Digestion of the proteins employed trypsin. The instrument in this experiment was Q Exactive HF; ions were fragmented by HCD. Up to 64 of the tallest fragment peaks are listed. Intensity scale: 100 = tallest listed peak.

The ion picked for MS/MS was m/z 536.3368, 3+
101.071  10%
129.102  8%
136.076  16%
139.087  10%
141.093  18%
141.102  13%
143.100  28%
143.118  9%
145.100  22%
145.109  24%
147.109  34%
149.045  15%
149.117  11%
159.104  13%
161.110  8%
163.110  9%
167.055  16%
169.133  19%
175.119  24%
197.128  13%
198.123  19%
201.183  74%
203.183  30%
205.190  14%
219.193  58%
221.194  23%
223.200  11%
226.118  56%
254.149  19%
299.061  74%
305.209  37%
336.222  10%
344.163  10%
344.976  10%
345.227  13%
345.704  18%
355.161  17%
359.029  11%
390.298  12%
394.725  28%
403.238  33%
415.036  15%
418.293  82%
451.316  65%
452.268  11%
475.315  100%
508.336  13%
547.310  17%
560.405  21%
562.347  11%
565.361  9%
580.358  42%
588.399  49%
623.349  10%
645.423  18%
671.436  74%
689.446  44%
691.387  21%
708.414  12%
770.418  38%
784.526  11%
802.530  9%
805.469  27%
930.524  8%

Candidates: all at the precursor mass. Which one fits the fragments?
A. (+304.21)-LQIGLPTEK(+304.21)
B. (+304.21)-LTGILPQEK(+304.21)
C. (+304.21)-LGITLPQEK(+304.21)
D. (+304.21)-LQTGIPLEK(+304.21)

C ((+304.21)-LGITLPQEK(+304.21)). The b and y ions that match come to 3 for A, 8 for B, 10 for C and 3 for D.

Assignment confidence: secure, 99%
Explained peaks: 451.316 [y1+], 580.358 [y2+], 708.414 [y3+], 805.469 [y4+], 403.238 [y4++], 418.293 [b1+], 475.315 [b2+], 588.399 [b3+], 689.446 [b4+], 802.530 [b5+], 562.347 [y2-H2O+], 691.387 [y3-NH3+], 345.704 [y3-H2O++], 394.725 [y4-NH3++], 671.436 [b4-H2O+], 784.526 [b5-H2O+], 390.298 [a1+], 560.405 [a3+], 198.123 [internal PQ-CO], 226.118 [internal PQ], 355.161 [internal PQE], 101.071 [immonium Q], 305.209 [whole tag]